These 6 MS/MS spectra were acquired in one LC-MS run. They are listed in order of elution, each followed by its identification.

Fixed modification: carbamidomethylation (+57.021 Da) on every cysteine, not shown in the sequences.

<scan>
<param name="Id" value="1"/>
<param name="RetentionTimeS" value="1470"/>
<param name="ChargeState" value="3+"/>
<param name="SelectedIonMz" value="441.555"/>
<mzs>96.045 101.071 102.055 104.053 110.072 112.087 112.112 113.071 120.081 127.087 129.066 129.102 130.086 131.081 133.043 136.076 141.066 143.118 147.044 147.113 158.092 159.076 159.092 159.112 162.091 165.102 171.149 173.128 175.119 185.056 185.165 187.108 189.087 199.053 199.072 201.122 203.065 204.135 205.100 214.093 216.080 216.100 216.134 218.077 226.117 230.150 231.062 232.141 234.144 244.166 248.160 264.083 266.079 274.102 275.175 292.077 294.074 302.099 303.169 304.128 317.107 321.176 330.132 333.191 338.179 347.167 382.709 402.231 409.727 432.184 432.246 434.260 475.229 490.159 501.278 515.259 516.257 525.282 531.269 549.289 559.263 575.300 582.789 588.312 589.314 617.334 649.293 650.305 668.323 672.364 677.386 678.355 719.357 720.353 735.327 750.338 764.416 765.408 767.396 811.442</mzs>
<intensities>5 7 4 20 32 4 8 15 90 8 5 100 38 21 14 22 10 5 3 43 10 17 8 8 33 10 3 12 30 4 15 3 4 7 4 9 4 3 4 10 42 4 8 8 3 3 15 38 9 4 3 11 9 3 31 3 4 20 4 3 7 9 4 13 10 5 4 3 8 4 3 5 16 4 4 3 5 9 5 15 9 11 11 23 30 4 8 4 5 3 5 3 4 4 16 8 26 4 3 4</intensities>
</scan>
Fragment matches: 147.113 [y1]; 234.144 [y2]; 321.176 [y3]; 434.260 [y4]; 549.289 [y5]; 677.386 [y6]; 764.416 [y7]; 382.709 [y7^2+]; 432.246 [y8^2+]; 525.282 [y10^2+]; 582.789 [y11^2+]; 159.076 [b2]; 274.102 [b3]; 129.102 [y1-H2O]; 130.086 [y1-NH3]; 216.134 [y2-H2O]; 303.169 [y3-H2O]; 531.269 [y5-H2O]; 141.066 [b2-H2O]; 131.081 [a2]; 302.099 [int. DDA]
Sequence: GTDDAVSKDLSSK, near certain, 99%
Molecular formula: C53H91N15O24
Monoisotopic mass: 1321.6361 Da
Protein match: DH domain-containing protein (DPMN_124233, A0A9D4JS03)
Residues whose order the peaks leave open: G1-T2, D4-A5

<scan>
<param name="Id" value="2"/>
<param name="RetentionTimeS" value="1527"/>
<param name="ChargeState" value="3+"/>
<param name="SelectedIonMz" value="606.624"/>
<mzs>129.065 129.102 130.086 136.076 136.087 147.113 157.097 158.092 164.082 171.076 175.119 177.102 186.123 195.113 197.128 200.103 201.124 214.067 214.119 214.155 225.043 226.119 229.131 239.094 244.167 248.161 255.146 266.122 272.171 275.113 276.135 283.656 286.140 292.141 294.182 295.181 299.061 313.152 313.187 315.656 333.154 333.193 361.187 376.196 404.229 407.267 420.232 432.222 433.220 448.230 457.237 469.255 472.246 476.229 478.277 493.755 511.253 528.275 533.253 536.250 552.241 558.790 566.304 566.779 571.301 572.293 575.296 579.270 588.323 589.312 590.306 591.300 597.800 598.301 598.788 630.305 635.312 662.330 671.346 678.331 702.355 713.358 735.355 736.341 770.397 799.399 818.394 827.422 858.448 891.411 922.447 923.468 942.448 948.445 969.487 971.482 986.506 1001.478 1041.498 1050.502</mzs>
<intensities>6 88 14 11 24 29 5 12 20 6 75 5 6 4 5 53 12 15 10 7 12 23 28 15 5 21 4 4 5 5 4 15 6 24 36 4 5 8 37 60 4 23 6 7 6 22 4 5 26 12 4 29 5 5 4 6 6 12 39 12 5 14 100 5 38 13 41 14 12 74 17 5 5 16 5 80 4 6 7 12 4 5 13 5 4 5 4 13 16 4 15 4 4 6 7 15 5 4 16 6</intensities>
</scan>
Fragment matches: 175.119 [y1]; 272.171 [y2]; 476.229 [y4]; 533.253 [y5]; 630.305 [y6]; 315.656 [y6^2+]; 891.411 [y9]; 528.275 [b5]; 1041.498 [b11]; 158.092 [y1-NH3]; 255.146 [y2-NH3]; 469.255 [y5-CH4SO]; 566.304 [y6-CH4SO]; 283.656 [y6-CH4SO^2+]; 770.397 [y8-CH4SO]; 1001.478 [y11-CH4SO]; 511.253 [b5-NH3]
Sequence: AKAEQPQSSGGFPGGM(+15.99)PR, very likely, 90%
Molecular formula: C76H120N24O26S
Monoisotopic mass: 1816.8526 Da
Protein match: STI1 domain-containing protein (DPMN_115484, A0A9D4QSI4)
Residues whose order the peaks leave open: A1-Q5, P6-S9, G15-M16

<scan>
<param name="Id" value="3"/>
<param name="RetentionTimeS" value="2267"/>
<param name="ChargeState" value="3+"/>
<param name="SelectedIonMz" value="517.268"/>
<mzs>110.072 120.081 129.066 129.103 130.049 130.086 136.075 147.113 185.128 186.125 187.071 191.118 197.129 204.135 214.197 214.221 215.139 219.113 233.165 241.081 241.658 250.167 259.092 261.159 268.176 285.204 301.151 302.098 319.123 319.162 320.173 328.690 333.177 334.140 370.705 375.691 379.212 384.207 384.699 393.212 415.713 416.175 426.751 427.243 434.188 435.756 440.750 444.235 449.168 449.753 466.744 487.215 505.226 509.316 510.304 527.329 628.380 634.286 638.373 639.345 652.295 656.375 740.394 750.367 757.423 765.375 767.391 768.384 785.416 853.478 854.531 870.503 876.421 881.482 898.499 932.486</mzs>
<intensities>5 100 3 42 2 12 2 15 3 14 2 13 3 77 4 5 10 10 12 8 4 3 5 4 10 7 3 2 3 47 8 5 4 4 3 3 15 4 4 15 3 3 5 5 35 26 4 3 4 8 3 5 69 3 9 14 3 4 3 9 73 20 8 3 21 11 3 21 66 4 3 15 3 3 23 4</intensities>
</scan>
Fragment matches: 147.113 [y1]; 204.135 [y2]; 319.162 [y3]; 434.188 [y4]; 505.226 [y5]; 652.295 [y6]; 765.375 [y7]; 285.204 [b2]; 527.329 [b4]; 656.375 [b5]; 328.690 [b5^2+]; 785.416 [b6]; 393.212 [b6^2+]; 898.499 [b7]; 449.753 [b7^2+]; 129.103 [y1-H2O]; 130.086 [y1-NH3]; 186.125 [y2-H2O]; 301.151 [y3-H2O]; 416.175 [y4-H2O]; 487.215 [y5-H2O]; 634.286 [y6-H2O]; 268.176 [b2-NH3]; 509.316 [b4-H2O]; 510.304 [b4-NH3]; 639.345 [b5-NH3]; 320.173 [b5-NH3^2+]; 768.384 [b6-NH3]; 384.207 [b6-H2O^2+]; 384.699 [b6-NH3^2+]; 881.482 [b7-NH3]; 440.750 [b7-H2O^2+]; 628.380 [a5]; 757.423 [a6]; 870.503 [a7]; 187.071 [int. AD]; 191.118 [int. FA-CO]; 219.113 [int. FA]; 233.165 [int. LF-CO]; 241.081 [int. EE-H2O]; 259.092 [int. EE]; 261.159 [int. LF]; 302.098 [int. ADD]; 334.140 [int. FAD]; 449.168 [int. FADD]; 120.081 [F immonium]
Sequence: KRIEEELFADDGK, near certain, 99%
Molecular formula: C67H108N18O24
Monoisotopic mass: 1548.7784 Da
Protein match: phosphoenolpyruvate carboxykinase (GTP) (DPMN_174514, A0A9D4E6I1)
Residues whose order the peaks leave open: K1-R2, I3-E4

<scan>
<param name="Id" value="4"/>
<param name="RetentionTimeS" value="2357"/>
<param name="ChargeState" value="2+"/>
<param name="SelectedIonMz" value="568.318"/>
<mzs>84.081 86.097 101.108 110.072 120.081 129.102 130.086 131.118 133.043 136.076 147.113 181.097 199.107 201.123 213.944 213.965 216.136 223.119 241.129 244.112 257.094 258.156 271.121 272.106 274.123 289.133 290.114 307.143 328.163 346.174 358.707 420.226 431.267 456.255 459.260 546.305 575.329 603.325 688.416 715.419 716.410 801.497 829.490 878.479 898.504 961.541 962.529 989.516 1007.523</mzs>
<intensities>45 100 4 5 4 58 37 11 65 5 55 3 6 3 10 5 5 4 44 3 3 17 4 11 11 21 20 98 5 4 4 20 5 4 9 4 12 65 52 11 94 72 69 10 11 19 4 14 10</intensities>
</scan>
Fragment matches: 147.113 [y1]; 307.143 [y2]; 420.226 [y3]; 878.479 [y7]; 258.156 [b2]; 456.255 [b4]; 603.325 [b5]; 716.410 [b6]; 358.707 [b6^2+]; 829.490 [b7]; 989.516 [b8]; 129.102 [y1-H2O]; 130.086 [y1-NH3]; 289.133 [y2-H2O]; 290.114 [y2-NH3]; 241.129 [b2-NH3]; 575.329 [a5]; 688.416 [a6]; 801.497 [a7]; 181.097 [int. PT-H2O]; 199.107 [int. PT]; 274.123 [int. LC]; 328.163 [int. PTF-H2O]; 346.174 [int. PTF]; 459.260 [int. PTFI]; 84.081 [K-NH3 immonium]; 86.097 [L/I immonium]; 101.108 [K immonium]; 120.081 [F immonium]; 133.043 [C(cam) immonium]
Sequence: TRPTFILCK, near certain, 99%
Molecular formula: C51H86N14O13S
Monoisotopic mass: 1134.6220 Da
Protein match: Transglutaminase-like domain-containing protein (DPMN_165243, A0A9D4EVQ6)
Residues whose order the peaks leave open: T1-R2, P3-T4

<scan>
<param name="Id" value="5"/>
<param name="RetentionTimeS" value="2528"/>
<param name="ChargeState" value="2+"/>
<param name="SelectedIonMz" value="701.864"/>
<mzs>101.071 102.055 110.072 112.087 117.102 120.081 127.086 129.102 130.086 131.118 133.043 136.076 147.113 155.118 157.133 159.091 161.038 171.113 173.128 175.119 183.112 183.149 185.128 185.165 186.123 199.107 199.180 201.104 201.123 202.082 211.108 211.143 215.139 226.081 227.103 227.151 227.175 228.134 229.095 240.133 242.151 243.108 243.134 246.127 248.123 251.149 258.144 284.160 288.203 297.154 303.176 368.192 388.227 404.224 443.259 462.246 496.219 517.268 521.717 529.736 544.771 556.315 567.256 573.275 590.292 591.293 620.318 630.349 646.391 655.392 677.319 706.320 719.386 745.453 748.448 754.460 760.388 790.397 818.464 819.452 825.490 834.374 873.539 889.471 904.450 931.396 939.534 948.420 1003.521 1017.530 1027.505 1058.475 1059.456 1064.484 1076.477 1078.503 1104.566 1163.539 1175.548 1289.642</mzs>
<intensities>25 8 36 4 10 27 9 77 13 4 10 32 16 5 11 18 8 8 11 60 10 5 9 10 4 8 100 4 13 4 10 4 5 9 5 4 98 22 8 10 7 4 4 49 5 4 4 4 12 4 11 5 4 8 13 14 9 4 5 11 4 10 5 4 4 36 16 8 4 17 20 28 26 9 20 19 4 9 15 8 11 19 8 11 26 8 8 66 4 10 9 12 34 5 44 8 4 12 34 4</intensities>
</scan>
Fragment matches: 175.119 [y1]; 303.176 [y2]; 404.224 [y3]; 590.292 [y5]; 677.319 [y6]; 790.397 [y7]; 904.450 [y8]; 1017.530 [y9]; 1104.566 [y10]; 1289.642 [y12]; 185.128 [b2]; 368.192 [b4-H2O]; 157.133 [a2]; 101.071 [Q immonium]; 112.087 [R-NH3 immonium]
Sequence: IANSINISADTQR, very likely, 90%
Molecular formula: C57H99N19O22
Monoisotopic mass: 1401.7212 Da
Protein match: Ubiquitin-like domain-containing protein (DPMN_147778, A0A9D4F9M2)
Residues whose order the peaks leave open: A9-D10

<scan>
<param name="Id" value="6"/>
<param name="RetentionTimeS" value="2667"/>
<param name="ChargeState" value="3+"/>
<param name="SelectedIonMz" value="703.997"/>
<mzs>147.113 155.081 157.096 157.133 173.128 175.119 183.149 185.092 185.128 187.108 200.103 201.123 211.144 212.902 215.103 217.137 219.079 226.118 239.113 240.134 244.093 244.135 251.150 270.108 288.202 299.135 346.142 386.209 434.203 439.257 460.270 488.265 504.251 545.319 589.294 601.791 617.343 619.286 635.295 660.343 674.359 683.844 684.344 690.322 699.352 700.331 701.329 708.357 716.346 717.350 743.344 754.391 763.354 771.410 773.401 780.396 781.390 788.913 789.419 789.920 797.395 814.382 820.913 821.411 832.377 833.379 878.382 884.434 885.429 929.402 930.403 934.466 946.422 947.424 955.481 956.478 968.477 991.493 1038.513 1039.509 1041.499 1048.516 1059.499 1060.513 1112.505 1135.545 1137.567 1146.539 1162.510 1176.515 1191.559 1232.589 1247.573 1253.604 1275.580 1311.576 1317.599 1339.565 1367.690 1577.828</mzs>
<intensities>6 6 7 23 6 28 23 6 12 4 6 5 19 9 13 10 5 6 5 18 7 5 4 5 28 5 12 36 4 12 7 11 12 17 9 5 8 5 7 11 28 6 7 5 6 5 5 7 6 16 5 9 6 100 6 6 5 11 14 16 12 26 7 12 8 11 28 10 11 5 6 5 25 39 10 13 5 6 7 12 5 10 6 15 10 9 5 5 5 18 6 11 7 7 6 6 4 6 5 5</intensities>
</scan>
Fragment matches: 175.119 [y1]; 504.251 [y4]; 617.343 [y5]; 674.359 [y6]; 771.410 [y7]; 386.209 [y7^2+]; 934.466 [y8]; 991.493 [y9]; 1048.516 [y10]; 1135.545 [y11]; 1232.589 [y12]; 488.265 [b4]; 635.295 [b5]; 763.354 [b6]; 878.382 [b7]; 1176.515 [b11]; 1339.565 [b12]; 754.391 [y7-NH3]; 699.352 [b6-CH4SO]; 814.382 [b7-CH4SO]; 1112.505 [b11-CH4SO]; 1275.580 [b12-CH4SO]; 1311.576 [a12]; 299.135 [int. PSGG]
Sequence: RSPFM(+15.99)QDPSGGYPGLNQSR, near certain, 99%
Molecular formula: C89H136N28O30S
Monoisotopic mass: 2108.9698 Da
Protein match: K Homology domain-containing protein (DPMN_150610, A0A9D4FE32)
Residues whose order the peaks leave open: R1-F4, N16-S18

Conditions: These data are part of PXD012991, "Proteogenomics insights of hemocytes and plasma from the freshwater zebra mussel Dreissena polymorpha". The sample is from Dreissena polymorpha. Enzyme: trypsin. Analysis was carried out on Q Exactive.